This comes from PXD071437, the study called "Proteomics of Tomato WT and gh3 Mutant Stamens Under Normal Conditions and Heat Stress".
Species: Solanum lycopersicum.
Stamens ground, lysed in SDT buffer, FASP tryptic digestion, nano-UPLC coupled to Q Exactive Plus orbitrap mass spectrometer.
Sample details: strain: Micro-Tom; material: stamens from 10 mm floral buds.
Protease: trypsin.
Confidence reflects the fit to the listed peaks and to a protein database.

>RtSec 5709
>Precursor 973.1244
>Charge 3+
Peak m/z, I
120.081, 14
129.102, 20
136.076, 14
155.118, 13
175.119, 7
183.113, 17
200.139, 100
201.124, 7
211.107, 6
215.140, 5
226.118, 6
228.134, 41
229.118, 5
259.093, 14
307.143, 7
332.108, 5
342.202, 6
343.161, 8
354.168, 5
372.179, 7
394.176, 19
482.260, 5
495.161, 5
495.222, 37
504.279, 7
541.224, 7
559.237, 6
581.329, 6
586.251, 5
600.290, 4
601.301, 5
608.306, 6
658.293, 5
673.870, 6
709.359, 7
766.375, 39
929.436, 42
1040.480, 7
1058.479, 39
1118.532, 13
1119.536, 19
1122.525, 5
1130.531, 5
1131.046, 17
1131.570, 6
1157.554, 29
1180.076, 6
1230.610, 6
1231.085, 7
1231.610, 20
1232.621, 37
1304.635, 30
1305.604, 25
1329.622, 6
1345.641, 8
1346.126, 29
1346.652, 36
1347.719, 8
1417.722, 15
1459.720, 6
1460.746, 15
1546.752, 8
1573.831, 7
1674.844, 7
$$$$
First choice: NLDDTVNDENLKELFVEYGTITSC(cam)K
Conf.: very likely, 90%
Modified residues: carbamidomethylation on C24
Precursor mass error: -6.3 ppm
Intensity explained: 62%
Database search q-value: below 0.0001
From protein: Polyadenylate-binding protein (LOC101264108, A0A494G8K5)
Taxon: Solanum lycopersicum
Order taken from the database: N1-L2, N7-L11, C24-K25
Explained peaks: 120.08 is immonium F, 129.10 is y1-H2O, 136.08 is immonium Y, 183.11 is int TV-H2O, 200.14 is a2, 201.12 is int TV, 211.11 is b2-NH3, 215.14 is int TI, 228.13 is b2, 229.12 is int LD, 307.14 is y2, 332.11 is int DDT, 343.16 is b3, 394.18 is y3, 495.22 is y4, 541.22 is b5-H2O, 559.24 is b5, 608.31 is y5, 658.29 is b6, 709.36 is y6, 766.38 is y7, 929.44 is y8, 1040.48 is y9-H2O, 1058.48 is y9, 1130.53 is y19++, 1157.55 is y10, 1180.08 is y20++, 1230.61 is y21++, 1304.64 is y11, 1345.64 is y23++, 1417.72 is y12, 1546.75 is y13, 1674.84 is y14